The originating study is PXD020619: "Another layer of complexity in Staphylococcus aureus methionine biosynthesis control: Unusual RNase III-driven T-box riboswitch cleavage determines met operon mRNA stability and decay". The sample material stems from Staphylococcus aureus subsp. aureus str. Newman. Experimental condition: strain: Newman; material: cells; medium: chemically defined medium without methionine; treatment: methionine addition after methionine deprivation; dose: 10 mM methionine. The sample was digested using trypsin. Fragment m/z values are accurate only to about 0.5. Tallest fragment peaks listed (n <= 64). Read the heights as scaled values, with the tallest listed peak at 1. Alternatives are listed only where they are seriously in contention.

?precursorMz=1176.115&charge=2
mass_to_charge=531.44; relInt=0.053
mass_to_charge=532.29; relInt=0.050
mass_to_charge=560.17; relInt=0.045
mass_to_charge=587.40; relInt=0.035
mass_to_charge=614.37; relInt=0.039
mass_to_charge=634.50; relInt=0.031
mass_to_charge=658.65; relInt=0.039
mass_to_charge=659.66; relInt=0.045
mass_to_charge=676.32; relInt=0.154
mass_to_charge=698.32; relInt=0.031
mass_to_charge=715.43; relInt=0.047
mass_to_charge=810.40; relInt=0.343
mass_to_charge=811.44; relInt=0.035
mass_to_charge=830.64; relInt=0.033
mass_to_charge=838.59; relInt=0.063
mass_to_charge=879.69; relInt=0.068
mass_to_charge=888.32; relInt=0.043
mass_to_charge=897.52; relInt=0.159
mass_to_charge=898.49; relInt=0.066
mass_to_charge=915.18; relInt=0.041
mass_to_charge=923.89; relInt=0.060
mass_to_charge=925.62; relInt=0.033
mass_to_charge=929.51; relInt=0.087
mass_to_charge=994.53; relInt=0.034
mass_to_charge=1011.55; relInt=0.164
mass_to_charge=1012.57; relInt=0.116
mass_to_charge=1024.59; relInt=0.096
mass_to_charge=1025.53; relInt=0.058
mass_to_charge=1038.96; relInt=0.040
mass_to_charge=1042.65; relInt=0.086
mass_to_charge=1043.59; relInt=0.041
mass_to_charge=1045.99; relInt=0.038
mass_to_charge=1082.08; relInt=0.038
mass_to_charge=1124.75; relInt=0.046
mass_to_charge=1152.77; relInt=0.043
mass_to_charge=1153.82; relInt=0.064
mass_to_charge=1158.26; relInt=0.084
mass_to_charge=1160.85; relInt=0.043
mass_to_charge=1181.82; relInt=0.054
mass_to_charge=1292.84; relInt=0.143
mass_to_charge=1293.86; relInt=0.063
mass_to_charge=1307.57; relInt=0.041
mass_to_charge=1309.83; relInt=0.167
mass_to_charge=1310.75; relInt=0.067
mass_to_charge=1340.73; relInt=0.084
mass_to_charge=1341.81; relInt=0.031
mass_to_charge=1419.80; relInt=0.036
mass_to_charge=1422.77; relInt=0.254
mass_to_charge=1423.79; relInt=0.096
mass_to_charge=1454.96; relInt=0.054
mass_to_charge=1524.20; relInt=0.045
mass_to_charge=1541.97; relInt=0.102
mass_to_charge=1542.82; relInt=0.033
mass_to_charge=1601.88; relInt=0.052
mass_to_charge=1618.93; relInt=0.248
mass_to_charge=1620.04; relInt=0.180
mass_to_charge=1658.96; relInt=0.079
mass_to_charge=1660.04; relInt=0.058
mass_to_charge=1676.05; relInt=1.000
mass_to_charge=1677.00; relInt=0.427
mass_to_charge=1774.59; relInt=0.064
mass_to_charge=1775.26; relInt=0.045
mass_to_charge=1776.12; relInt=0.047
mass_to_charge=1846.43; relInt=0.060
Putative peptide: LGGYDAVGPVLQGLNSPVNDLSR[+10.0083]
Confidence: 99%
Mods: a heavy SILAC label on R23 | Formula: C96[13C]6H165N25[15N]4O34 | Monoisotopic mass: 2350.2156 Da | Protein match: Phosphate acetyltransferase (pta, P65862) | Location: 286-308 | Organism: Staphylococcus aureus
Fragment ions: 614.37 is y5, 676.32 is b7, 715.43 is b8-H2O, 810.40 is y7, 811.44 is y7 13C, 838.59 is y16²⁺, 897.52 is y8, 898.49 is y8 13C, 929.51 is b10, 994.53 is y9-NH3, 1011.55 is y9, 1012.57 is y9 13C, 1024.59 is b11-H2O, 1025.53 is b11-H2O 13C, 1042.65 is b11, 1043.59 is b11 13C, 1124.75 is y10, 1152.77 is b12-H2O, 1309.83 is y12, 1310.75 is y12 13C, 1340.73 is b14, 1341.81 is b14 13C, 1422.77 is y13, 1423.79 is y13 13C, 1541.97 is b16, 1542.82 is b16 13C, 1601.88 is y15-NH3, 1618.93 is y15, 1620.04 is y15 13C, 1658.96 is y16-NH3, 1660.04 is y16-NH3 13C, 1676.05 is y16, 1677.00 is y16 13C